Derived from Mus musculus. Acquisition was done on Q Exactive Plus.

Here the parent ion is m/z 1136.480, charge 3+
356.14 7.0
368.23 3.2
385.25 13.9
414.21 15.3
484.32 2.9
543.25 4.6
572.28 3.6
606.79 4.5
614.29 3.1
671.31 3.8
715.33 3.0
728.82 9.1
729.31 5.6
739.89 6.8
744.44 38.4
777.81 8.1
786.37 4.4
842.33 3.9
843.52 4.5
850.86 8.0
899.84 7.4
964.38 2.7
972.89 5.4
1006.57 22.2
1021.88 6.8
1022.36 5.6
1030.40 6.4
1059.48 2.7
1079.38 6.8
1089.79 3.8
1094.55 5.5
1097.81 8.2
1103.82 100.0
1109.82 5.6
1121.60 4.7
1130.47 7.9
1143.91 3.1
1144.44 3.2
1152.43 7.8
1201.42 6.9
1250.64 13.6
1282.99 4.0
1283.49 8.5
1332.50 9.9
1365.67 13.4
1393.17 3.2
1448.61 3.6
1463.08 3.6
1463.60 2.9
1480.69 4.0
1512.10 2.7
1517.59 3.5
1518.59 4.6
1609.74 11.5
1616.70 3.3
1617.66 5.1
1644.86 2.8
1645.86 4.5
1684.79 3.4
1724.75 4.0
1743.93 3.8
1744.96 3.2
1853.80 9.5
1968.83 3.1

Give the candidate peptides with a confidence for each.
ARADEATAGGSRS(+79.97)EDEDEDDEDYVPYVPLR
Reliability: 85%
Runners-up: ARADEATAGGS(+79.97)RSEDEDEDDEDYVPYVPLR, 15%
These differ only in where the modification sits.

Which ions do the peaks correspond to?
y3 at 385.25, y4 at 484.32, y6 at 744.44, y8 at 1006.57, y9 at 1121.60, y10 at 1250.64, y11 at 1365.67, y12 at 1480.69, y13 at 1609.74, y14 at 1724.75, y15 at 1853.80, y16 at 1968.83, b4 at 414.21, b5 at 543.25, b6 at 614.29, b7 at 715.33, b8 at 786.37, b12++ at 572.28, b15++ at 777.81, b16++ at 842.33, b17++ at 899.84, b18++ at 964.38, b19++ at 1021.88, b20++ at 1079.38, b21++ at 1143.91, b22++ at 1201.42, b24++ at 1332.50, y3-NH3 at 368.23, y26-H3PO4++ at 1448.61, b13-H3PO4++ at 606.79, b14-H3PO4++ at 671.31, b15-H3PO4++ at 728.82, b17-H3PO4++ at 850.86, b19-H3PO4++ at 972.89, b20-H3PO4++ at 1030.40, b22-H3PO4++ at 1152.43, b24-H3PO4++ at 1283.49, prec-H3PO4+++ at 1103.82, prec-H2O+++ at 1130.47, b15-H3PO4++ isotope at 729.31

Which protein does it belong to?
Probable ATP-dependent RNA helicase DDX41 (Ddx41, Q91VN6), residues 11 to 40.

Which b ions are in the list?
b4, b5, b6, b7, b8, b12, b15, b16, b17, b18, b19, b20, b21, b22 and b24.

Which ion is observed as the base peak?
The peak at m/z 1103.82 is prec-H3PO4+++: the whole peptide after loss of phosphoric acid.

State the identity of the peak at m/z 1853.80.
Peak at m/z 1853.80, assigned y15: the last 15 residues (EDEDDEDYVPYVPLR), charge 1+.